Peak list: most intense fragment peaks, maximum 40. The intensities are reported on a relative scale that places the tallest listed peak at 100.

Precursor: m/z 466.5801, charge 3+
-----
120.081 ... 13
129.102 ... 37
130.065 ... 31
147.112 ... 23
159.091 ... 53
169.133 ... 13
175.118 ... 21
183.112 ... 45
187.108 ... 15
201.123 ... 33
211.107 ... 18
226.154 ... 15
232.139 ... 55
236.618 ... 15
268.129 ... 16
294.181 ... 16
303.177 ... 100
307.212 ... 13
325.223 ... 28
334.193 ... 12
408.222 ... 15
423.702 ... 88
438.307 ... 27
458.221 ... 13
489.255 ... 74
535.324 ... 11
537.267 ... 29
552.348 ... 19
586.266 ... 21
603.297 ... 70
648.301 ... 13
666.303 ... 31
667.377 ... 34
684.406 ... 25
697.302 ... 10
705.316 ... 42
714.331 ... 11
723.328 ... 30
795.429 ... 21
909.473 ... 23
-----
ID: KPVLNDQNWAGR [very strong, 99%]
Mods: none; Chemical formula: C61H96N20O18; Error: -1.9 ppm; Cleavages seen: 10 of 11; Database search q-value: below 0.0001; Protein's organism: Homo sapiens; Residues whose order the peaks leave open: K1-P2
Fragment assignments:
-----
120.081 ... 13 = unassigned
129.102 ... 37 = unassigned
130.065 ... 31 = unassigned
147.112 ... 23 = unassigned
159.091 ... 53 = imm W
169.133 ... 13 = unassigned
175.118 ... 21 = y1
183.112 ... 45 = unassigned
187.108 ... 15 = unassigned
201.123 ... 33 = unassigned
211.107 ... 18 = unassigned
226.154 ... 15 = b2
232.139 ... 55 = y2
236.618 ... 15 = y4-17^2
268.129 ... 16 = unassigned
294.181 ... 16 = unassigned
303.177 ... 100 = y3
307.212 ... 13 = b3-18
325.223 ... 28 = b3
334.193 ... 12 = b6^2
408.222 ... 15 = unassigned
423.702 ... 88 = unassigned
438.307 ... 27 = b4
458.221 ... 13 = unassigned
489.255 ... 74 = y4
535.324 ... 11 = b5-17
537.267 ... 29 = unassigned
552.348 ... 19 = b5
586.266 ... 21 = y5-17
603.297 ... 70 = y5
648.301 ... 13 = unassigned
666.303 ... 31 = unassigned
667.377 ... 34 = b6
684.406 ... 25 = unassigned
697.302 ... 10 = unassigned
705.316 ... 42 = unassigned
714.331 ... 11 = y6-17
723.328 ... 30 = unassigned
795.429 ... 21 = b7
909.473 ... 23 = b8
-----

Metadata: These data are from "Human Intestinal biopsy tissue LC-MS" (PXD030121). The sample derives from Homo sapiens. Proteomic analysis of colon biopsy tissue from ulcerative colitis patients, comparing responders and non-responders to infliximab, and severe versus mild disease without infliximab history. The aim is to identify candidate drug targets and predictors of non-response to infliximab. Sample details: material: colon biopsy tissue; clinical group: severe ulcerative colitis; treatment: none (no infliximab history). Cleavage enzyme: trypsin. Fragmentation was carried out by HCD, with Orbitrap Exploris 480 as the instrument.